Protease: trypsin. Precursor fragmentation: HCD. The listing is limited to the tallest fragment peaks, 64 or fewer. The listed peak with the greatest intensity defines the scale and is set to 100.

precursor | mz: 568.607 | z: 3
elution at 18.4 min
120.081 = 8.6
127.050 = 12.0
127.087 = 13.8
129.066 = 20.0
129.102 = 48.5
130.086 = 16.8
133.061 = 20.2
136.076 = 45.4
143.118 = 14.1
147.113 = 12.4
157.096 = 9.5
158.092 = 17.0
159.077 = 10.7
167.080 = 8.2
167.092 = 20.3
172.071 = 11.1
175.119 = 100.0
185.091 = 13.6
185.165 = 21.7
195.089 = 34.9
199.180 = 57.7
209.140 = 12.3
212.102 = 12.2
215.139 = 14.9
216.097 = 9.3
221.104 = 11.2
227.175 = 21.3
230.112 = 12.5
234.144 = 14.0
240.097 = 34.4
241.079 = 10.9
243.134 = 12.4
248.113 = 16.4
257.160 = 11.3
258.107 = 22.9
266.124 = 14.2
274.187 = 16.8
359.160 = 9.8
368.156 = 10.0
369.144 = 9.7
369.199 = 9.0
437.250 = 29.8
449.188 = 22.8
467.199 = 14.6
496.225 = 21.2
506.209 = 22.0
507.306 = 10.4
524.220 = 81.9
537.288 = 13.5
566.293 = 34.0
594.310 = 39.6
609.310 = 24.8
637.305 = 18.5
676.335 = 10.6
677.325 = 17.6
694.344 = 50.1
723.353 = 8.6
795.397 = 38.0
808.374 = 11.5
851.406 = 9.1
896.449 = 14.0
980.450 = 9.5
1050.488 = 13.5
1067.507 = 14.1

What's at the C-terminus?
That is arginine (R).

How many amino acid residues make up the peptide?
Its length is 17 residues.

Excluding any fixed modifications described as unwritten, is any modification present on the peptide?
Negative.

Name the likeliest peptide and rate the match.
HGASGGGIGNTTQEYVR 99%

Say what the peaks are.
y1 175.119
b7 524.220
y5 694.344
Y immonium 136.076
y6 795.397
b2 195.089
internal-QE-H2O 240.097
y4 566.293
y3 437.250
a8 609.310
internal-QE 258.107
b6-H2O 449.188
b7-H2O 506.209
a7 496.225
a2 167.092
internal-GA 129.066
b8 637.305
y5-NH3 677.325
y1-NH3 158.092
y2 274.187
b3-H2O 248.113
b6 467.199
b3 266.124
y9 1067.507
y7 896.449
y9-NH3 1050.488
internal-TQ 230.112
internal-TQ-H2O 212.102
b10 808.374
y2-NH3 257.160
internal-GN 172.071
internal-AS 159.077
y13²⁺ 676.335
internal-NT 216.097

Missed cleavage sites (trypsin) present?
It has none.